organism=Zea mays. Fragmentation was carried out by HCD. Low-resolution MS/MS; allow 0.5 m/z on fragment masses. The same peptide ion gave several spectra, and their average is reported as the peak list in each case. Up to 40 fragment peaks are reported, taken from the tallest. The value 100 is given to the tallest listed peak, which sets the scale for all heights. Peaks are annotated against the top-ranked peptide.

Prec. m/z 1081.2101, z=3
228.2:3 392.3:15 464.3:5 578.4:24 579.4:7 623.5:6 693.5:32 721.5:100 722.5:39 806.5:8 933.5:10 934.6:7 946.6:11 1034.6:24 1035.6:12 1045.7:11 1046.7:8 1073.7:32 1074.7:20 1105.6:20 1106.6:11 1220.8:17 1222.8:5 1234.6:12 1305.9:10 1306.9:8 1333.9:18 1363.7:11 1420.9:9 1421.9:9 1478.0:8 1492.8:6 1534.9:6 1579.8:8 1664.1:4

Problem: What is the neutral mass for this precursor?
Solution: 3240.608 Da, the result of (m/z minus 1.00728) times 3.

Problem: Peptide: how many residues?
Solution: It contains 31 residues.

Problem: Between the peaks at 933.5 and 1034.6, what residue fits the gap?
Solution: Gap: 101.1 | Match: threonine (T) | Residue mass: 101.0

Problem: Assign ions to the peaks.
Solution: y3 = 392.3; y5 = 578.4; y8 = 933.5; y9 = 1034.6; y10 = 1105.6; y11 = 1234.6; y12 = 1363.7; y13 = 1492.8; y14 = 1579.8; b7 = 721.5; b11 = 1073.7; b12 = 1220.8; b13 = 1333.9; b14 = 1420.9; b15 = 1478.0; b16 = 1534.9; a7 = 693.5; a11 = 1045.7; a13 = 1305.9; a10 or y18-NH3²⁺ = 946.6; y5 13C = 579.4; b7 13C = 722.5; y8 13C = 934.6; y9 13C = 1035.6; b11 13C = 1074.7; y10 13C = 1106.6; b14 13C = 1421.9

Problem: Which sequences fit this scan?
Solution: RTVPPAVPGVVFLSGGQSEEEATQNLDAMNK
Confidence: 99%

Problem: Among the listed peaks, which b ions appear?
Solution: b7, b11, b12, b13, b14, b15 and b16.